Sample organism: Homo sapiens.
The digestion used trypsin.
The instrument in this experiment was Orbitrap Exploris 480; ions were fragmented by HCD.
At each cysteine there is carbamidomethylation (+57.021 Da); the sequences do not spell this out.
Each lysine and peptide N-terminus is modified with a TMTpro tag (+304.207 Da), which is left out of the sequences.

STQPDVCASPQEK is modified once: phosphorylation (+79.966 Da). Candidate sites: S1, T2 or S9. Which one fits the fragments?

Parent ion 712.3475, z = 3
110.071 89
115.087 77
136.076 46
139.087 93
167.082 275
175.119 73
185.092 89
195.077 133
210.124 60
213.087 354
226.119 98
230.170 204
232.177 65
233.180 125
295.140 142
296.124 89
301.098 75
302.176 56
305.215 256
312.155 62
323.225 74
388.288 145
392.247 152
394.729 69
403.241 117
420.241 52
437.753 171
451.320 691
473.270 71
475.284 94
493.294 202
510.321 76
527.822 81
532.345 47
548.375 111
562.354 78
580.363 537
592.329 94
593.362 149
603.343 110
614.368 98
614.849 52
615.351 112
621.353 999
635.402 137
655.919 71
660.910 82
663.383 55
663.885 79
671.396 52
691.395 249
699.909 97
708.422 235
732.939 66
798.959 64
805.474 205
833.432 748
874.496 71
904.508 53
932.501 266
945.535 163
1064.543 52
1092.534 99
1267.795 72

It is S9, and not T2, that fits b3 at 621.353, b5 at 833.432 and b6 at 932.501. With the modification on S9 there is a fit to b3 at 621.353, b5 at 833.432 and b6 at 932.501; with it on S1 there is not. With the modification at S9, the peptide reads STQPDVCAS[Phospho]PQEK.

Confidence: almost certain
Marked peaks: b3 at 621.353 | b5 at 833.432 | y1 at 451.320 | y2 at 580.363 | int PD at 213.087 | b6 at 932.501 | whole tag at 305.215 | y3-NH3 at 691.395 | y3 at 708.422 | y4 at 805.474 | b2 at 493.294 | y5-H3PO4++ at 437.753 | y6-H3PO4 at 945.535 | b1 at 392.247 | a3 at 593.362 | y4++ at 403.241 | b3-H2O at 603.343 | b7 at 1092.534 | int QP at 226.119 | b2-H2O at 475.284 | int PD-CO at 185.092 | y2-H2O at 562.354 | y5-H3PO4 at 874.496 | y6-H3PO4++ at 473.270 | y4-NH3++ at 394.729 | int PDV at 312.155 | a6 at 904.508 | a7 at 1064.543